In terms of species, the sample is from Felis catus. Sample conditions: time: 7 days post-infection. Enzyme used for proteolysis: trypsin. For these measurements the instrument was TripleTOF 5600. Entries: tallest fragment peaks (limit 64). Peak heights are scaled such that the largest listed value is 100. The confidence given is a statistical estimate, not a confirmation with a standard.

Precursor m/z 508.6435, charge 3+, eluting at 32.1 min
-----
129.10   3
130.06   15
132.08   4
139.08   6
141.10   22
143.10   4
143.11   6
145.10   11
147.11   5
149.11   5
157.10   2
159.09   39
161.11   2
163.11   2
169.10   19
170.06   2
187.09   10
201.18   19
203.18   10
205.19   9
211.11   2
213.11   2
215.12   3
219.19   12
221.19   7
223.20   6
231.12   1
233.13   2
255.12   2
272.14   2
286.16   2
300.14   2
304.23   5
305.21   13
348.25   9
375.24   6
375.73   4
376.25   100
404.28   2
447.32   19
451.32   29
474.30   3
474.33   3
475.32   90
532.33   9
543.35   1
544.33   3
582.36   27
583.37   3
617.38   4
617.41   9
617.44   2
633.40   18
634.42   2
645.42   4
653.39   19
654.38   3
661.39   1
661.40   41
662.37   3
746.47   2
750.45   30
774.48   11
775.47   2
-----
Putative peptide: (+304.21)-AVWLPAMK(+304.21)
Certainty: 0.99
Other candidates: -
PTMs: an iTRAQ 8-plex tag on the N-terminus and an iTRAQ 8-plex tag on K8
Formula: C58[13C]14H118N16[15N]2O15S
Theoretical neutral mass: 1522.9155 Da
Precursor error: -4.5 ppm
Share of listed intensity explained: 69%
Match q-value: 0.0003
Residues the ladder does not order: none
Labelled peaks:
451.32 → y(1)
582.36 → y(2)
653.39 → y(3)
750.45 → y(4)
375.73 → y(4)++
376.25 → b(1)
475.32 → b(2)
661.40 → b(3)
774.48 → b(4)
348.25 → a(1)
447.32 → a(2)
633.40 → a(3)
141.10 → int PA-CO
169.10 → int PA
286.16 → int VW
300.14 → int PAM
159.09 → Imm-W
305.21 → tag ion